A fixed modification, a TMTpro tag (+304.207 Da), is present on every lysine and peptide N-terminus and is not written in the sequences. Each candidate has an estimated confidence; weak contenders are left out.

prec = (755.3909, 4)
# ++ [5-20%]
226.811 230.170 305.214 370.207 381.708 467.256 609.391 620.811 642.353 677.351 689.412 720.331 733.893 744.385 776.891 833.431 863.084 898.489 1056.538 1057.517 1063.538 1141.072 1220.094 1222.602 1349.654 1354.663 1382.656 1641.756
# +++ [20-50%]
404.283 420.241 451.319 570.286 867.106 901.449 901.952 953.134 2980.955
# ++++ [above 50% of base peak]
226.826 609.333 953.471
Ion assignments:
y1 +K: 451.319
y5: 898.489
y7++ +YR: 609.333
y10++ +YGD: 776.891
y11++ +I: 833.431
y19+++: 867.106
b1 +D: 420.241
b3++ +YR: 370.207
b7++: 570.286
b8++ +T: 620.811
b9++ +L: 677.351
b10++ +I: 733.893
b13++ +YGD: 901.449
b8-H2O: 1222.602
whole tag: 305.214
b13++ 13C: 901.952
Likeliest peptide: DYRPTSDTLIYGDYRDGFQK
Est. probability: 90%
Modifications: only the fixed ones; Molecular formula: C123[13C]14H206N30[15N]4O42; Calculated monoisotopic mass: 3017.5380 Da; Error: -1.2 ppm; Explained intensity: 51%; Cleavages seen: 9 of 19; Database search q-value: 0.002; Protein: Uncharacterized protein (Bd2932, Q6MJ51); Species: Bdellovibrio bacteriovorus; Precursor neutral mass: 3017.534 Da

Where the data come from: The digestion used trypsin. These spectra were measured on Orbitrap Fusion Lumos.